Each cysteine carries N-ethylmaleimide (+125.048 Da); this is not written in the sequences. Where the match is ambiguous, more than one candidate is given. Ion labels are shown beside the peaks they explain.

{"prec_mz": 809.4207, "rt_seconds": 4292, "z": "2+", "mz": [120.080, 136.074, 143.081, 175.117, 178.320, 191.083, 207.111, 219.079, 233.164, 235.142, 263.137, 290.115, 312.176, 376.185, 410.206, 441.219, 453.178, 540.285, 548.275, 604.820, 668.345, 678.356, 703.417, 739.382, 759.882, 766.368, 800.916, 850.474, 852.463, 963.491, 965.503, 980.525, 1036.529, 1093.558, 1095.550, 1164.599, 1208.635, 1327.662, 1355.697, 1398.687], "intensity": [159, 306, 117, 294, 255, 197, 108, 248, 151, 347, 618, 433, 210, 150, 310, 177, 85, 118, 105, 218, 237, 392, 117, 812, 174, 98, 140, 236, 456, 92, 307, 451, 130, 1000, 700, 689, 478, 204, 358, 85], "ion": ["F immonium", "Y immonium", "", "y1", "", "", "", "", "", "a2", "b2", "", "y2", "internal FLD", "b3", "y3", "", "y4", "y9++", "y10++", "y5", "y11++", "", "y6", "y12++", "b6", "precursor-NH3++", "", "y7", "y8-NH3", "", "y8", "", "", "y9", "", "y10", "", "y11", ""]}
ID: VYFLDQIAQVEHR, probability 0.99
Mods: none
Elemental formula: C74H112N20O21
Calculated mass: 1616.8311 Da
Error: -2.6 ppm
Explained intensity: 63%
Neutral mass: 1616.827 Da
Residues whose order the peaks leave open: none

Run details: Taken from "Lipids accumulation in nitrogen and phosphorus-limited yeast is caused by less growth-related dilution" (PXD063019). Species in the dataset: Yarrowia lipolytica and Rhodotorula toruloides. Sample details: strain: IFO0880; material: cells; method: label-free data-dependent acquisition, Orbitrap Fusion Lumos. The sample was digested using trypsin. Frag. method: HCD.